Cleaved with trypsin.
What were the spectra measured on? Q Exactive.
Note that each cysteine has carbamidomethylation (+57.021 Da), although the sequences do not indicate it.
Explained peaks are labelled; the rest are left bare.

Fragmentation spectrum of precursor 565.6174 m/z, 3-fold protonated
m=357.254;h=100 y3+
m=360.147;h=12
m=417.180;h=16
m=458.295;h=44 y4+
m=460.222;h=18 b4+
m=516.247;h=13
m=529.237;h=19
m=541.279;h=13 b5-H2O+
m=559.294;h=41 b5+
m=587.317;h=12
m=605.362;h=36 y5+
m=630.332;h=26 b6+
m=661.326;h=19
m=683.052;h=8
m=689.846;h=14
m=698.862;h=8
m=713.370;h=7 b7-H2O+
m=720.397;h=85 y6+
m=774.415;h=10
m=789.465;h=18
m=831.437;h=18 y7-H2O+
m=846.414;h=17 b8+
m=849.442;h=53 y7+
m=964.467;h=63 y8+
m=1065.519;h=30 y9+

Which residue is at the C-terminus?
Lysine, written K.

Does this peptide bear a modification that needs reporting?
The answer is no.

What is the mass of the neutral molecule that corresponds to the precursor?
By the relation M = (m/z − 1.00728) × 3, M is 1693.830 Da.

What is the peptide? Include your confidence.
AKMEVATDEDFTPIK
Confidence in the match: 0.99

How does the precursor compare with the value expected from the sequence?
The theoretical value, m/z 565.6150, yields a relative error of +4.2 ppm.

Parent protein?
Soluble inorganic pyrophosphatase 6, chloroplastic (PPA6, Q9LXC9), residues 117 to 131; the same sequence is also encoded elsewhere (other genes: 1).

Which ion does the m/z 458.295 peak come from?
That's y4+ at m/z 458.295, in other words the last 4 residues (TPIK), charge 1+.

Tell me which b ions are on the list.
b4, b5, b6 and b8.